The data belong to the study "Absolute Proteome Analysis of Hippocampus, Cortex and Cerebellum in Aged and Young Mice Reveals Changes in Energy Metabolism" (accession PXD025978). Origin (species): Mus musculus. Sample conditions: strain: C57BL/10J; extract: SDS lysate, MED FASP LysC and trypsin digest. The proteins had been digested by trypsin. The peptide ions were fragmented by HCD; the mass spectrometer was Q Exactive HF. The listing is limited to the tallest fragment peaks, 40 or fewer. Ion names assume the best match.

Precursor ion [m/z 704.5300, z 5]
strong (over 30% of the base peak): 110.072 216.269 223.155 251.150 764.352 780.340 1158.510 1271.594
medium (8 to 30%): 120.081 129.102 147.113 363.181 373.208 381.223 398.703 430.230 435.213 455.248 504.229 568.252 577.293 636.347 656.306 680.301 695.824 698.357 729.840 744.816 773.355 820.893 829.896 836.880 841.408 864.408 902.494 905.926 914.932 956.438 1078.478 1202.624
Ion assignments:
147.113	y1
381.223	y3
636.347	y6
1078.478	y10
680.301	y13²⁺
744.816	y14²⁺
780.340	y15²⁺
836.880	y16²⁺
656.306	b11²⁺
729.840	b12²⁺
773.355	b13²⁺
829.896	b14²⁺
129.102	y1-H2O
764.352	b13-H2O²⁺
820.893	b14-H2O²⁺
864.408	b15-H2O²⁺
914.932	b16-H2O²⁺
223.155	int. LH-CO
251.150	int. LH
373.208	int. STIA
110.072	immonium H
120.081	immonium F
Shortlist:
  FRTPSELHNDNFSLSTIAEGSHPN[Deamidated]DDPSAPHK - 85%
PTMs: deamidation on N24; Calculated monoisotopic mass: 3517.6135 Da; Precursor mass error: +0.0 ppm; Explained intensity: 58%; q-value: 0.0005; Protein: Isoform 2 of Chondroitin sulfate proteoglycan 5 (Cspg5, Q71M36-2); Protein's organism: Mus musculus; Observed mass: 3517.614 Da; Residues the ladder does not order: F1-N11, S15-T16, G20-H22, P23-D26, P27-A29, P30-H31